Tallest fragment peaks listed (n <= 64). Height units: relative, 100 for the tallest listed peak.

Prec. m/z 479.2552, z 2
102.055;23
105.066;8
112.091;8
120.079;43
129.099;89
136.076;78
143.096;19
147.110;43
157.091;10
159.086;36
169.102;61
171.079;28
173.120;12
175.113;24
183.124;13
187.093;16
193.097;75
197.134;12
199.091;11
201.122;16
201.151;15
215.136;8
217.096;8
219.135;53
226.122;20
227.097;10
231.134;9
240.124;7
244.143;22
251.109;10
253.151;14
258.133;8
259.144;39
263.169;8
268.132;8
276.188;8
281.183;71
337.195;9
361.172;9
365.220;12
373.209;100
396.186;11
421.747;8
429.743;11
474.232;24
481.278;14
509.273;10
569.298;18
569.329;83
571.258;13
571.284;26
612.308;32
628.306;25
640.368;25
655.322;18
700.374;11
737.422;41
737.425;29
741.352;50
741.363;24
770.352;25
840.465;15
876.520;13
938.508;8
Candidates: {"GYPAPVPEK": "high, 99%"}
Modifications: none
Formula: C45H68N10O13
Calculated monoisotopic mass: 956.4967 Da
Precursor error: -0.9 ppm
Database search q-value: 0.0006
Order not shown by the fragments: G1-Y2, P5-V6, P7-E8
Explained peaks:
mz,ion
147.11,y1
373.21,y3
569.33,y5
640.37,y6
737.42,y7
193.10,a2
365.22,int. PAPV
102.06,immonium E
136.08,immonium Y

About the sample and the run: Protease used: trypsin.